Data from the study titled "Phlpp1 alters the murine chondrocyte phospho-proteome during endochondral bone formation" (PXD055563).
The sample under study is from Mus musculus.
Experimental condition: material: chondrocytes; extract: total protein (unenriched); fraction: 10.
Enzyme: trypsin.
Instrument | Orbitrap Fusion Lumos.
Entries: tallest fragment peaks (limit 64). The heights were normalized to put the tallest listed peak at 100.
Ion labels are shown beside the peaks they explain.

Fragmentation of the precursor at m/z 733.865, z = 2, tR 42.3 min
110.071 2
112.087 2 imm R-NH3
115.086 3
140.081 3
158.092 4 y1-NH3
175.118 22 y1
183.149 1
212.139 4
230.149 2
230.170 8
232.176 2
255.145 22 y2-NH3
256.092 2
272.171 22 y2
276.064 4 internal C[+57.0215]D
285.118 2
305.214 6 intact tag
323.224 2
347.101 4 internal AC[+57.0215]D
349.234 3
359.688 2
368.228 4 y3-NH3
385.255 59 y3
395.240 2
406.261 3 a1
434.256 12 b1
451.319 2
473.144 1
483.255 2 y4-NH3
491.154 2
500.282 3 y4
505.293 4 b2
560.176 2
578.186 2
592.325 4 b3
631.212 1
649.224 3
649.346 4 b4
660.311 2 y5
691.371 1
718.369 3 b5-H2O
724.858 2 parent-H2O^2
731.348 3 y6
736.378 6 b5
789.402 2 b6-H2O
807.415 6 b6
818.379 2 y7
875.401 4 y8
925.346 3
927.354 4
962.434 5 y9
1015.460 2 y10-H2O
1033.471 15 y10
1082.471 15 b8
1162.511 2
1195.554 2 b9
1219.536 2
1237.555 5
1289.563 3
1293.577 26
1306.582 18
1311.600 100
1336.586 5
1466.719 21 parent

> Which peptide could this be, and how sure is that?
[+304.2071]-EASGSAC[+57.0215]DLPR
Chance of being right: 99%

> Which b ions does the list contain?
b1, b2, b3, b4, b5, b6, b8 and b9.